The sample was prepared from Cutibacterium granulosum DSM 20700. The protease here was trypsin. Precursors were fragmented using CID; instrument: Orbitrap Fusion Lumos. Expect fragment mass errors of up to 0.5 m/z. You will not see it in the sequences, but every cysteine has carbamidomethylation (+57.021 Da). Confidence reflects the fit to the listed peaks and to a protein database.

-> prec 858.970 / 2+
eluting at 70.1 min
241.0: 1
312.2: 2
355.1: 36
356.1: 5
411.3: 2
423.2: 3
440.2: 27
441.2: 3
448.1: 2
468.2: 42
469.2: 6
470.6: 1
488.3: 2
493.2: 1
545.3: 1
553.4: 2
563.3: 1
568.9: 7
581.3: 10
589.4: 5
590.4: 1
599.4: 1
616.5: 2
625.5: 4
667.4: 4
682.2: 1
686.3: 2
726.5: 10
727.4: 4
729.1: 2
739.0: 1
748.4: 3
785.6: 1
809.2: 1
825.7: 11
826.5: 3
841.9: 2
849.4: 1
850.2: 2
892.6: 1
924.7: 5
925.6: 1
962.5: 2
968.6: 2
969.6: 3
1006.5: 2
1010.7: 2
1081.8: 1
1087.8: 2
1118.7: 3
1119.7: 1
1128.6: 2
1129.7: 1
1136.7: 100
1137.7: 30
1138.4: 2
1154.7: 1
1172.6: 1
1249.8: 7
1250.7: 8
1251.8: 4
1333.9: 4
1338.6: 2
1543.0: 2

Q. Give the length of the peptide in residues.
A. Peptide length = 15 residues.

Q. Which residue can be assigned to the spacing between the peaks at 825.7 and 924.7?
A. The separation is 99.0, consistent with valine (V) at residue mass 99.1.

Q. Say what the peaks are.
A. b3 (355.1), b3 isotope (356.1), a4 (440.2), b4 (468.2), b4 isotope (469.2), a5 (553.4), y10++ (568.9), b5 (581.3), y5 (589.4), y5 isotope (590.4), y11-H2O++ (616.5), y11++ (625.5), y6 (726.5), y6 isotope (727.4), y7 (825.7), y7 isotope (826.5), y8 (924.7), y8 isotope (925.6), y10-H2O (1118.7), b10 (1128.6), b10 isotope (1129.7), y10 (1136.7), y10 isotope (1137.7), y11 (1249.8)

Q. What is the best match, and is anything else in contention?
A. [Gln->pyro-Glu]-QENLLPDVVHTSLLR
Confidence: secure, 99%

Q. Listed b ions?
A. b3, b4, b5 and b10.